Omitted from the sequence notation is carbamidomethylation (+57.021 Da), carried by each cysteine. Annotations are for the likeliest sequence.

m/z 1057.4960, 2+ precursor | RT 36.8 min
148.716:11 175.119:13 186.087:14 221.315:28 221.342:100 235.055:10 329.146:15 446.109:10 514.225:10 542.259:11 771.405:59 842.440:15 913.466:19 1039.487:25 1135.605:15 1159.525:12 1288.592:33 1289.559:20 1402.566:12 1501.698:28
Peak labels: 175.119 -> y1 +R; 771.405 -> y7; 842.440 -> y8 +A; 913.466 -> y9 +A; 1159.525 -> y11 +MD; 1288.592 -> y12 +E; 1501.698 -> y14 +NV; 186.087 -> b2 +GQ; 514.225 -> b6; 329.146 -> int. DVN
Putative peptide: GQVGGDVNVEMDAAPGVDLS[+27.9949]R (speculative, 35%)

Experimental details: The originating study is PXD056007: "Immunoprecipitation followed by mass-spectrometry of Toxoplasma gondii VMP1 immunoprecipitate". The biological material was derived from Toxoplasma gondii RH. Sample details: strain: RH TIR1; material: tachyzoites grown in human foreskin fibroblasts; genotype: parental (RHTIR1); treatment: no auxin (IAA); time: 48 h post-infection; extract: anti-HA immunoprecipitate. The sample was digested using trypsin. Instrument used: Q Exactive HF. Fragmentation used: HCD.